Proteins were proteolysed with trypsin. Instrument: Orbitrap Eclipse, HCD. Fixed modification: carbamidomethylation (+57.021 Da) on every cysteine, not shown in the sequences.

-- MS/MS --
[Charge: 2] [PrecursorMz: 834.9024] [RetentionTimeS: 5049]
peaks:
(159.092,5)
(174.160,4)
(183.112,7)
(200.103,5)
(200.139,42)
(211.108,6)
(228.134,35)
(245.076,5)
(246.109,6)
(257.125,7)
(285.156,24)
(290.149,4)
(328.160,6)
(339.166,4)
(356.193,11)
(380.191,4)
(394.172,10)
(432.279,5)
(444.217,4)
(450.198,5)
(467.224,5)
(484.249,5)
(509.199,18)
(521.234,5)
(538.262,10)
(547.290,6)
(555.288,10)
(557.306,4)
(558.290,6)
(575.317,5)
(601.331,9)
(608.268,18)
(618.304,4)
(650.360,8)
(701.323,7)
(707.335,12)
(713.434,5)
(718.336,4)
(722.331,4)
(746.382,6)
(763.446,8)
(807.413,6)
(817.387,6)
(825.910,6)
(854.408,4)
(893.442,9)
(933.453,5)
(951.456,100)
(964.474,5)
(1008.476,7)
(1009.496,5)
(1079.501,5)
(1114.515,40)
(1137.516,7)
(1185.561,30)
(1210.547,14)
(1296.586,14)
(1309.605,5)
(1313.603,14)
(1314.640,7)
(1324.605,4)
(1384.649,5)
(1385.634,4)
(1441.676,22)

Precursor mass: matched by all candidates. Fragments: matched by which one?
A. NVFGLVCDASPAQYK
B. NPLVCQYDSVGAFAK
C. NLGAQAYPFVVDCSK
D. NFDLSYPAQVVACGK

Option C: NLGAQAYPFVVDCSK. Matched ions (b and y): 0 for A, 0 for B, 16 for C and 0 for D.

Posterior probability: 99%
Ion assignments:
* 200.103 = int AQ
* 200.139 = a2
* 211.108 = b2-17
* 228.134 = b2
* 257.125 = int GAQ
* 285.156 = b3
* 328.160 = int GAQA
* 339.166 = b4-17
* 356.193 = b4
* 394.172 = y3
* 467.224 = b5-17
* 484.249 = b5
* 509.199 = y4
* 538.262 = b6-17
* 555.288 = b6
* 558.290 = int PFVVD
* 608.268 = y5
* 701.323 = b7-17
* 707.335 = y6
* 825.910 = prec-18^2
* 854.408 = y7
* 933.453 = y8-18
* 951.456 = y8
* 1114.515 = y9
* 1185.561 = y10
* 1296.586 = y11-17
* 1313.603 = y11
* 1384.649 = y12
* 1441.676 = y13